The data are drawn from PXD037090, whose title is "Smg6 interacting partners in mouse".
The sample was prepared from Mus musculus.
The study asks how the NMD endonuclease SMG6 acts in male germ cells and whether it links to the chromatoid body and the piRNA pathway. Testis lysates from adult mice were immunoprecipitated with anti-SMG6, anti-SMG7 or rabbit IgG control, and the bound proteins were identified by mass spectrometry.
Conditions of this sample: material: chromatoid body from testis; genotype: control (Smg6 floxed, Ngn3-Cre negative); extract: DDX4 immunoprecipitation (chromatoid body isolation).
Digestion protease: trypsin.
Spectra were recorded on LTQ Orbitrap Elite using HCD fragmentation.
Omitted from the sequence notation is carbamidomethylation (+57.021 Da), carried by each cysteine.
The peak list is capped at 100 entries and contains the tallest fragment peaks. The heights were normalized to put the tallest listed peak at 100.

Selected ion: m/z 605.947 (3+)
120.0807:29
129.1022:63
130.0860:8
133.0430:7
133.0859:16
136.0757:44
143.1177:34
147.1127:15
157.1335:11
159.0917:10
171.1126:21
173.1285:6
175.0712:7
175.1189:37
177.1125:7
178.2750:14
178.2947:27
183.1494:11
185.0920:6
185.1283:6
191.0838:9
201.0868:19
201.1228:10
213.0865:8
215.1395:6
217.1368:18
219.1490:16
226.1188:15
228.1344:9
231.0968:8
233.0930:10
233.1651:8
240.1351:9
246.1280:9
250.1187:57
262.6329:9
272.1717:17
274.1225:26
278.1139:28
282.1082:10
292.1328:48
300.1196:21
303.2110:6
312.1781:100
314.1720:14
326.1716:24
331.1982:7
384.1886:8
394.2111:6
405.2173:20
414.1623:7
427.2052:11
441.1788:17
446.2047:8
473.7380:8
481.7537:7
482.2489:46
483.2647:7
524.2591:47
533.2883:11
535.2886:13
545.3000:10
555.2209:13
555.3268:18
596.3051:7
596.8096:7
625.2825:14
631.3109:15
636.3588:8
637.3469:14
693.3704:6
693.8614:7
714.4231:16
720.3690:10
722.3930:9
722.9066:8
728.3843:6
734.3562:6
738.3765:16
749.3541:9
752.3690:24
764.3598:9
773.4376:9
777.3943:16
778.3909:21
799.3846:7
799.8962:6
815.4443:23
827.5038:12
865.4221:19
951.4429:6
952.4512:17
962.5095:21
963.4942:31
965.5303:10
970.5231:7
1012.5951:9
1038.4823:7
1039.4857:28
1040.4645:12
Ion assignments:
m/z 175.1189: y1 +R
m/z 312.1781: y2 +H
m/z 427.2052: y3 +N(+0.98)
m/z 524.2591: y4 +P
m/z 262.6329: y4++
m/z 637.3469: y5 +I
m/z 752.3690: y6 +D
m/z 962.5095: y8 +PI
m/z 481.7537: y8++
m/z 631.3109: y11++ +PSD
m/z 278.1139: b2 +NY
m/z 441.1788: b3 +Y
m/z 555.2209: b4 +N
m/z 734.3562: y6-H2O
m/z 250.1187: a2
m/z 282.1082: int(PSD-H2O)
m/z 300.1196: int(PSD)
m/z 326.1716: int(DPI)
m/z 414.1623: int(NPSD)
m/z 625.2825: int(PSDPID)
m/z 136.0757: imm(Y)
Peptide candidates: {"NYYNPSDPIDIPN(+0.98)HR": "99%"}
Modifications: deamidation on N13
Chemical formula: C80H114N22O27
Calculated mass: 1814.8224 Da
Matched intensity: 33%
Bonds covered: 10 of 14
Protein: Piwi-like protein 1 (Piwil1, Q9JMB7)
Observed mass: 1814.819 Da
Residues the ladder does not order: N1-Y2, P5-D7, P8-I9